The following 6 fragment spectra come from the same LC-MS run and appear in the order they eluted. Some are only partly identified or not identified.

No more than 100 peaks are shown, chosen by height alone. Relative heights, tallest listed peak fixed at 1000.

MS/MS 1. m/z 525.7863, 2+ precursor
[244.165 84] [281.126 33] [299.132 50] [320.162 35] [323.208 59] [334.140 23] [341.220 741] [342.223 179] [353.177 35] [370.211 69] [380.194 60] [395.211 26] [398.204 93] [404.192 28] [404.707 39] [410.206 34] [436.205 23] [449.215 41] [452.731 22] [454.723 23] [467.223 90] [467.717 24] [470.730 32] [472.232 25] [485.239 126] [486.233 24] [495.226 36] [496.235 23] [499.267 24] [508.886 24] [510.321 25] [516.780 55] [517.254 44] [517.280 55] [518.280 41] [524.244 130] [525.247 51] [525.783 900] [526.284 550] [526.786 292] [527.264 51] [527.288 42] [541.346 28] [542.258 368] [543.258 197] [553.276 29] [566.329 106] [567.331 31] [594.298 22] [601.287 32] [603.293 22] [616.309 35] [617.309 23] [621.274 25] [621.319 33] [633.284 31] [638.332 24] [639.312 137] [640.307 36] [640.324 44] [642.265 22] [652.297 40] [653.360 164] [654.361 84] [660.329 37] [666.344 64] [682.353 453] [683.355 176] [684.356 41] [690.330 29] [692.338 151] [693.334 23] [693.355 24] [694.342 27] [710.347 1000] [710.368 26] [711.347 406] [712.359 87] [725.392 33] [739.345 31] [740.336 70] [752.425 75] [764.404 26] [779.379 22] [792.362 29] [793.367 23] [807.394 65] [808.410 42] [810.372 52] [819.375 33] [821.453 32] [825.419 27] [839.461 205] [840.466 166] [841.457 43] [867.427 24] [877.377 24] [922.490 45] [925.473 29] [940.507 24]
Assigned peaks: 244.165: y2 +PK; 341.220: y3 +P; 566.329: y6 +GPA; 653.360: y7 +S; 752.425: y8 +V; 839.461: y9 +S; 922.490: y10 +T[Dehydrated]; 299.132: b3 +QT[Dehydrated]S; 398.204: b4 +V; 485.239: b5 +S; 542.258: b6 +G; 639.312: b7 +P; 710.347: b8 +A; 807.394: b9 +P; 323.208: y3-H2O; 821.453: y9-H2O; 281.126: b3-H2O; 380.194: b4-H2O; 467.223: b5-H2O; 692.338: b8-H2O; 370.211: a4; 682.353: a8; 516.780: precursor-H2O++; 525.783: precursor++; 342.223: y3 isotope; 517.280: precursor-H2O++ isotope; 526.284: precursor++ isotope; 526.786: precursor++ 2nd isotope; 527.288: precursor++ 3rd isotope; 543.258: b6 isotope; 567.331: y6 isotope; 654.361: y7 isotope; 683.355: a8 isotope; 684.356: a8 2nd isotope; 711.347: b8 isotope; 840.466: y9 isotope
Leading candidate: QT[Dehydrated]SVSGPAPPK (prob. 0.85)
Formula: C46H75N13O15
Intensity explained: 77%

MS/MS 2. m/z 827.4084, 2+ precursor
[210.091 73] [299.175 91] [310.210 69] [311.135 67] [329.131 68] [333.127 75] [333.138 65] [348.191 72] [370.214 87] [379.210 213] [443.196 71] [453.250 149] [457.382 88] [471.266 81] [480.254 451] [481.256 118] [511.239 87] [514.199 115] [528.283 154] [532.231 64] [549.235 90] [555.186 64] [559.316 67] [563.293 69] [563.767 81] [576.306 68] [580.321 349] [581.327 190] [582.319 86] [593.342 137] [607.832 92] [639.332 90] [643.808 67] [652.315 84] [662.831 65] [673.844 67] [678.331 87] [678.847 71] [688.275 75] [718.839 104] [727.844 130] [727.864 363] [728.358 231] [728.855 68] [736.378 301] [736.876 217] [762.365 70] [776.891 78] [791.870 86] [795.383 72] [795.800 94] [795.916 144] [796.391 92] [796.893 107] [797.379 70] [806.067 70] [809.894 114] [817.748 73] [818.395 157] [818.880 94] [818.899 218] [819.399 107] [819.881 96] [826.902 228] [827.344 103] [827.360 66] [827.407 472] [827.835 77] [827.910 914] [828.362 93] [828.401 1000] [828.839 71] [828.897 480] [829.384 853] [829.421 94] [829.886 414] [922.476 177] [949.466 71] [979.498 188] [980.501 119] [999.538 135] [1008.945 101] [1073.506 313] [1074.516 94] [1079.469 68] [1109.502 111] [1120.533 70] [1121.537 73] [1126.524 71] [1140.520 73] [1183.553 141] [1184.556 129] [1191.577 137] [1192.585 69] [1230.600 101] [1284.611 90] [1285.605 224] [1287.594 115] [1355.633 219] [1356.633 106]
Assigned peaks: 379.210: y3 +FGR; 480.254: y4 +T; 593.342: y5 +I; 922.476: y8 +SNQ; 979.498: y9 +G; 1126.524: y10 +M[Oxidation]; 563.767: y10++; 1183.553: y11 +G; 1284.611: y12 +T; 1355.633: y13 +A; 678.331: y13++; 727.864: y14++ +V; 299.175: b3 +AQV; 370.214: b4 +A; 471.266: b5 +T; 528.283: b6 +G; 576.306: y5-NH3; 1109.502: y10-NH3; 718.839: y14-H2O++; 453.250: b5-H2O; 818.395: precursor-H2O++; 818.899: precursor-NH3++; 827.407: precursor++; 481.256: y4 isotope; 819.399: precursor-NH3++ isotope; 827.910: precursor++ isotope; 980.501: y9 isotope; 1184.556: y11 isotope; 1356.633: y13 isotope
Leading candidate: AQVATGM[Oxidation]GSNQITFGR (prob. 0.99)
Formula: C68H112N22O24S
Intensity explained: 36%
Termini: one end was not made by the enzyme

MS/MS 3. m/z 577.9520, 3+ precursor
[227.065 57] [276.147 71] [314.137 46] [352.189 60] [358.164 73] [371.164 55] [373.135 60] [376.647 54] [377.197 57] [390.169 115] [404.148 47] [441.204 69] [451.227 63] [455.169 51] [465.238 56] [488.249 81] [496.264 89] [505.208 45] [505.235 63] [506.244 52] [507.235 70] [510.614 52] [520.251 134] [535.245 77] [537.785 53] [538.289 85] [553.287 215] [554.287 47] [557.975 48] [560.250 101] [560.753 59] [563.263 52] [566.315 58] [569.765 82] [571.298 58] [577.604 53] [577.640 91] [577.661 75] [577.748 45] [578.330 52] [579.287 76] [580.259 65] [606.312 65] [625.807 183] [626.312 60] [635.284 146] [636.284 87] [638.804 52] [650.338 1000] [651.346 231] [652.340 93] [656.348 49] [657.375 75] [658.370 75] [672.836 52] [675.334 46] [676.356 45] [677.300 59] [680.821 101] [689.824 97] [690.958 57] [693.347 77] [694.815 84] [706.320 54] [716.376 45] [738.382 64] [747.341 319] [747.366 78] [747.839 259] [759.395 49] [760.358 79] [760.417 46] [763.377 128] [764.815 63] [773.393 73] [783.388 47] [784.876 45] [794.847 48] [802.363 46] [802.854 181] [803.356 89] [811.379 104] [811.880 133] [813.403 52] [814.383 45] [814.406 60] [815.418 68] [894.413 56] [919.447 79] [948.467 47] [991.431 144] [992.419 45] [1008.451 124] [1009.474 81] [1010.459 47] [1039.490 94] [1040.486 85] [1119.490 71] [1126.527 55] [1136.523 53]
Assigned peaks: 496.264: y4; 553.287: y5 +G; 650.338: y6 +P; 813.403: y7 +Y; 1039.490: y9 +PE; 520.251: y9++; 1126.527: y10 +S; 606.312: b5; 693.347: b6 +S; 919.447: b8 +PE; 675.334: b6-H2O; 314.137: SPE internal; 390.169: PEY internal; 554.287: y5 isotope; 651.346: y6 isotope; 1040.486: y9 isotope
Leading candidate: LTDLYSPEYPGPSHR (prob. 0.90)
Formula: C78H114N20O25
Intensity explained: 28%
Termini: one end was not made by the enzyme

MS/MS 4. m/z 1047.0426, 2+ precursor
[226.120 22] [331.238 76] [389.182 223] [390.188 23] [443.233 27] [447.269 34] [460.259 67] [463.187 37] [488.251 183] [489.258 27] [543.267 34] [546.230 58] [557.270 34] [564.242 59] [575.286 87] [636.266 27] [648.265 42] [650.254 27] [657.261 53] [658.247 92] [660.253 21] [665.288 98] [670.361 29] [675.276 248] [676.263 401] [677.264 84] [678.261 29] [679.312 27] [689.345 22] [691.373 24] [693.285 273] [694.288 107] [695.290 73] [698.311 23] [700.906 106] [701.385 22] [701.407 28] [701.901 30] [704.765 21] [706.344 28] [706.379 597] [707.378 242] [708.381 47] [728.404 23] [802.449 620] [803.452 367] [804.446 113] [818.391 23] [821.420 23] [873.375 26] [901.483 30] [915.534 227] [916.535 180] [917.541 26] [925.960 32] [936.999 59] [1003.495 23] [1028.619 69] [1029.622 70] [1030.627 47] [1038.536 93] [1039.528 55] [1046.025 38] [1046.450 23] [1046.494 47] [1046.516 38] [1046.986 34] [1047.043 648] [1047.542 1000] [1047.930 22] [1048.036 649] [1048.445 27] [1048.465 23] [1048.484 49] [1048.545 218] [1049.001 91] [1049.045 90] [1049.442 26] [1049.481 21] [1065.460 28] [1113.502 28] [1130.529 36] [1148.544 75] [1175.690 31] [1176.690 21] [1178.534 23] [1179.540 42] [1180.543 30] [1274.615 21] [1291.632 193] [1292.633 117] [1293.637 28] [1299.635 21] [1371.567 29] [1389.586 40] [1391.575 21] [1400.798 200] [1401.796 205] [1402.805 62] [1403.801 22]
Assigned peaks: 331.238: y3 +AIK; 802.449: y7; 915.534: y8 +I; 1028.619: y9 +I; 1175.690: y10 +F; 1400.798: y12 +PQ; 700.906: y12++; 901.483: y16++; 936.999: y17++ +A; 564.242: b6; 693.285: b7 +E; 1065.460: b10 +PQF; 1291.632: b12 +II; 546.230: b6-H2O; 675.276: b7-H2O; 676.263: b7-NH3; 1274.615: b12-NH3; 665.288: a7; 1038.536: precursor-NH3++; 1047.043: precursor++; 226.120: PQ internal; 677.264: b7-NH3 isotope; 678.261: b7-NH3 2nd isotope; 694.288: b7 isotope; 695.290: b7 2nd isotope; 701.407: y12++ isotope; 803.452: y7 isotope; 916.535: y8 isotope; 917.541: y8 2nd isotope; 1029.622: y9 isotope; 1030.627: y9 2nd isotope; 1047.542: precursor++ isotope; 1048.036: precursor++ 2nd isotope; 1176.690: y10 isotope; 1292.633: b12 isotope; 1293.637: b12 2nd isotope; 1401.796: y12 isotope; 1402.805: y12 2nd isotope; 1403.801: y12 3rd isotope
Leading candidate: GYAGNTEPQFIIPSC[Propionamide]IAIK (prob. 0.99)
Formula: C95H149N23O28S
Intensity explained: 65%
Termini: one end was not made by the enzyme

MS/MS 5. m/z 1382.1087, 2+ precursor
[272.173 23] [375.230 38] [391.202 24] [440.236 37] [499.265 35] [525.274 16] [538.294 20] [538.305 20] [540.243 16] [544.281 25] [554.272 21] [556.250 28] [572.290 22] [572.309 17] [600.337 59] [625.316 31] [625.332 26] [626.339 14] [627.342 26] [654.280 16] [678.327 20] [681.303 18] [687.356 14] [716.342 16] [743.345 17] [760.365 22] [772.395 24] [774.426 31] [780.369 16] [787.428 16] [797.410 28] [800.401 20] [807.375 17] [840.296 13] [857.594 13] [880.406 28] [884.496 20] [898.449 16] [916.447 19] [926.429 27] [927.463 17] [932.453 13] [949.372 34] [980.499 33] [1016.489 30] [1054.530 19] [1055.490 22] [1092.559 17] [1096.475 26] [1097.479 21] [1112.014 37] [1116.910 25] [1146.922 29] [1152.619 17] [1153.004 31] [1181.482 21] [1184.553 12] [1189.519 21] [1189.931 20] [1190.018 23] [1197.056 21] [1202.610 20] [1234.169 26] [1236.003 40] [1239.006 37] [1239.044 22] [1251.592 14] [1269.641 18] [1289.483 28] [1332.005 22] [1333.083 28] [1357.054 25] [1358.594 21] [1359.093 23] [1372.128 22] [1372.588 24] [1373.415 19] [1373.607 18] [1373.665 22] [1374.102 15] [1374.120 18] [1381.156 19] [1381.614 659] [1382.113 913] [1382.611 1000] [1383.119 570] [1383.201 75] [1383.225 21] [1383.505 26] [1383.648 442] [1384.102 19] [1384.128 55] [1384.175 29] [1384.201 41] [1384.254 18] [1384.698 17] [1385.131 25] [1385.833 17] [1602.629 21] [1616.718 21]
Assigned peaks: 375.230: y3 +TVR; 538.294: y4 +Y; 625.332: y5 +S; 772.395: y6 +F; 1096.475: y18++; 572.290: b5; 797.410: b7 +PQ; 926.429: b8 +Q[Deamidated]; 440.236: b4-H2O; 554.272: b5-H2O; 780.369: b7-NH3; 1055.490: b9-H2O; 898.449: a8; 1382.113: precursor++; 626.339: y5 isotope; 1382.611: precursor++ isotope; 1383.119: precursor++ 2nd isotope
Leading candidate: VWTANPQQ[Deamidated]FVEDEDDDTFSYTVR (prob. 0.40); else VWTANPQ[Deamidated]QFVEDEDDDTFSYTVR (prob. 0.20); else VWTANPQQFVEDEDDDTFSYTVR selected as M+1 (prob. 0.05)

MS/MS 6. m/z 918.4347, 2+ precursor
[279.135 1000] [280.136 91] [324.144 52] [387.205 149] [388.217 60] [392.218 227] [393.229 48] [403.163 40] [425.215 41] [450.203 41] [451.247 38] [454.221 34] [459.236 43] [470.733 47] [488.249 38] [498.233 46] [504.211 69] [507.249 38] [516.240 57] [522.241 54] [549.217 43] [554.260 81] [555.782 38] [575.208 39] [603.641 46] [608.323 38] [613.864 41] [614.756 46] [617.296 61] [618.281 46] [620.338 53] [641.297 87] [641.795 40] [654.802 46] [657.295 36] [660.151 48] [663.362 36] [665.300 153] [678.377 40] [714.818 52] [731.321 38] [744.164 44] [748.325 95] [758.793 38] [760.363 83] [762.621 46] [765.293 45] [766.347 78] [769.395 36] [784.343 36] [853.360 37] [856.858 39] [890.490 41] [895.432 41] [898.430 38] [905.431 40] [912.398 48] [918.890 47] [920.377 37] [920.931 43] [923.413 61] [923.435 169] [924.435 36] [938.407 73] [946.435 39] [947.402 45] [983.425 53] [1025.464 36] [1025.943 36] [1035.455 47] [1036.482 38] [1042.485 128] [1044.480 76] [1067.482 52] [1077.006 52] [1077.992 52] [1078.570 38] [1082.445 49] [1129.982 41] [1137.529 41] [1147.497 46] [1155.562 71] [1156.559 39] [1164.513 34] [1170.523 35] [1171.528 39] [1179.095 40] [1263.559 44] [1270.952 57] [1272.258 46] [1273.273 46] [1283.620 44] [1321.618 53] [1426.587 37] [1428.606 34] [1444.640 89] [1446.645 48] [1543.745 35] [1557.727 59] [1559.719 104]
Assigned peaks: 279.135: y2 +PY; 392.218: y3 +L; 387.205: b3 +IWS; 516.240: b4 +E; 760.363: b6 +PF; 923.435: b7 +Y; 1444.640: b11; 1557.727: b12 +L; 895.432: y7-H2O; 498.233: b4-H2O; 905.431: b7-H2O; 1263.559: b10-H2O; 488.249: a4; 403.163: WSE internal; 507.249: ETYL internal; 280.136: y2 isotope; 924.435: b7 isotope
Leading candidate: IWSEPFYQETYLPY (prob. 0.85)
Formula: C91H118N16O25
Intensity explained: 35%
Termini: one end was not made by the enzyme

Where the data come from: Sample species: Homo sapiens. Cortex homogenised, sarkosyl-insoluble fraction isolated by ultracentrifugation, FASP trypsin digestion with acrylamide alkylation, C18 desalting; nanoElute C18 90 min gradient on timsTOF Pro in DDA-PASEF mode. Sample details: material: cerebral cortex; clinical group: chronic traumatic encephalopathy; extract: sarkosyl-insoluble fraction. The peptides come from proteins digested with trypsin. The data come from timsTOF Pro.